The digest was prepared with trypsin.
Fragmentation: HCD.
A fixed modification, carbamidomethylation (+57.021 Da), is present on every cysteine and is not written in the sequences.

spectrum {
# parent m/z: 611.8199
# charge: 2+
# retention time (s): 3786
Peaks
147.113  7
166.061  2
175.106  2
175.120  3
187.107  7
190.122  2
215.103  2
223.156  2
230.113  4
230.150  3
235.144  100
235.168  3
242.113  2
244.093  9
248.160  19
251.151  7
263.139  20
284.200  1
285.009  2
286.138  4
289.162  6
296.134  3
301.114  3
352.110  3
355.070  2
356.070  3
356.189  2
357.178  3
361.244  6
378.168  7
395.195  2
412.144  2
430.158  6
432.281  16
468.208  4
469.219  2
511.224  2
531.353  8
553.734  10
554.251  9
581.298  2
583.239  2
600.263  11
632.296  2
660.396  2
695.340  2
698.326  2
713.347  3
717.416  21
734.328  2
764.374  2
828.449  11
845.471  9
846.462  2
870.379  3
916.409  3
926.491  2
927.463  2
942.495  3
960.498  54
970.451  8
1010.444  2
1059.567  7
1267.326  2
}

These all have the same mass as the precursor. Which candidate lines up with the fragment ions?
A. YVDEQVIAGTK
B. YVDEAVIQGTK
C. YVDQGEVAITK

C, that is, YVDQGEVAITK.

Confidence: almost certain
Assigned peaks:
147.113 y1
187.107 int. VD-CO
215.103 int. VD
230.150 y2-H2O
235.144 a2
244.093 int. DQ
248.160 y2
263.139 b2
286.138 int. GEV
301.114 int. DQG
357.178 int. GEVA
361.244 y3
378.168 b3
430.158 int. DQGE
432.281 y4
531.353 y5
660.396 y6
717.416 y7
828.449 y8-NH3
845.471 y8
942.495 y9-H2O
960.498 y9
1059.567 y10